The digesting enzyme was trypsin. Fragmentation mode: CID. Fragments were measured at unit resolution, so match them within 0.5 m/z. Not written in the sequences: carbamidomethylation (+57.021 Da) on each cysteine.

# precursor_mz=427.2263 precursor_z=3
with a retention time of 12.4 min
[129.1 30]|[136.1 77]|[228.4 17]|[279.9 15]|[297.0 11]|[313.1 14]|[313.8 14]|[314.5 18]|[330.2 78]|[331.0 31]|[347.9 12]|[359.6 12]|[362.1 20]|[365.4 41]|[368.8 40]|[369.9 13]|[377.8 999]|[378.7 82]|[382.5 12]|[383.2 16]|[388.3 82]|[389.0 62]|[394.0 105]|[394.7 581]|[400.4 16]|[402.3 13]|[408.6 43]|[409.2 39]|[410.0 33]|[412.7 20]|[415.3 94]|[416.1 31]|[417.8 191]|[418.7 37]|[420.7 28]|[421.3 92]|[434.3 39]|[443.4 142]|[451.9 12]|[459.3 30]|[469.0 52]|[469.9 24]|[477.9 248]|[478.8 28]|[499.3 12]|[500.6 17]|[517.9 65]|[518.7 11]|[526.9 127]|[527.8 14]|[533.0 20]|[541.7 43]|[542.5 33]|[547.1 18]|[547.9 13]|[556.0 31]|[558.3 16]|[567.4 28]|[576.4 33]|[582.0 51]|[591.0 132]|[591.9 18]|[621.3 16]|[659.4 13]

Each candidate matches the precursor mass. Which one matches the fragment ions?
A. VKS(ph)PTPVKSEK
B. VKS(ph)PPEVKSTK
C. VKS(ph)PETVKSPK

C - VKS(ph)PETVKSPK. Counting the matched b and y ions gives 8 for A, 8 for B and 15 for C.

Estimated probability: 99%
Fragment ions: 459.3 -> y4, 443.4 -> y8^2, 526.9 -> y9^2, 591.0 -> y10^2, 567.4 -> b10^2, 129.1 -> y1-18, 477.9 -> y9-98^2, 394.7 -> prec-98^3, 421.3 -> prec-18^3